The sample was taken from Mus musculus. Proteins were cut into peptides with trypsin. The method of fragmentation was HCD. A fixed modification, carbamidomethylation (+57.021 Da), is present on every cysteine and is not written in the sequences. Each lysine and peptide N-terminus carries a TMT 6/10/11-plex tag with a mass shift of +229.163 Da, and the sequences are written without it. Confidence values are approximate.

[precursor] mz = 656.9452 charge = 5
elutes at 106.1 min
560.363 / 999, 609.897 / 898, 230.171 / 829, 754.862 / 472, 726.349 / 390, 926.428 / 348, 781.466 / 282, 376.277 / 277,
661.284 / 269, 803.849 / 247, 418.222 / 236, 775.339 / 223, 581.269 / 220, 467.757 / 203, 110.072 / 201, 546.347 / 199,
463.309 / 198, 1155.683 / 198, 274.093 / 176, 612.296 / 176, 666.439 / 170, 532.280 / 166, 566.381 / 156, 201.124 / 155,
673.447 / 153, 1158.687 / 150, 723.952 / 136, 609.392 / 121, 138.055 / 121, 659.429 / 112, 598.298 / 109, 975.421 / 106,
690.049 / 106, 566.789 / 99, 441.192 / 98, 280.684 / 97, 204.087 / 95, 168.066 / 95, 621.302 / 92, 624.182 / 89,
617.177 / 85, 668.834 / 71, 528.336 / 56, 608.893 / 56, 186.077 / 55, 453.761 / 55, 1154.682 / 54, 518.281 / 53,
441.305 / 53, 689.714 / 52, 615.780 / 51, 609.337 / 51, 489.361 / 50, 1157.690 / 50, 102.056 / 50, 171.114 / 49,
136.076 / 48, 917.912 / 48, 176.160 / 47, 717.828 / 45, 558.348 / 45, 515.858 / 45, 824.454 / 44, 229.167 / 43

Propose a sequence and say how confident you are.
ERHNS(+79.97)VECLDGLDDISTKLPSK
ID confidence: almost certain
Close rivals: none in contention

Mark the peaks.
y1+ +K = 376.277 | y2+ +S = 463.309 | y3+ +P = 560.363 | y3++ = 280.684 | y4+ +L = 673.447 | y5++ +K = 515.858 | y6++ +T = 566.381 | y7++ +S = 609.897 | y8++ +I = 666.439 | y9++ +D = 723.952 | y10++ +D = 781.466 | b7++ = 581.269 | b8++ +C = 661.284 | b8+++ = 441.192 | b9++ +L = 717.828 | b10++ +D = 775.339 | b11++ +G = 803.849 | b13++ +LD = 917.912 | b14++ +D = 975.421 | b5-H3PO4++ = 418.222 | b6-H3PO4++ = 467.757 | b7-H3PO4++ = 532.280 | b8-H3PO4++ = 612.296 | b9-H3PO4++ = 668.834 | b10-H3PO4++ = 726.349 | b11-H3PO4++ = 754.862 | b14-H3PO4++ = 926.428 | GL internal = 171.114 | IS internal = 201.124 | STK-H2O internal = 528.336 | STK internal = 546.347 | ISTK internal = 659.429 | immonium E = 102.056 | immonium H = 110.072 | tag ion = 230.171

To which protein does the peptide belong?
G protein-activated inward rectifier potassium channel 1 (Kcnj3, P63250), residues 381 to 402.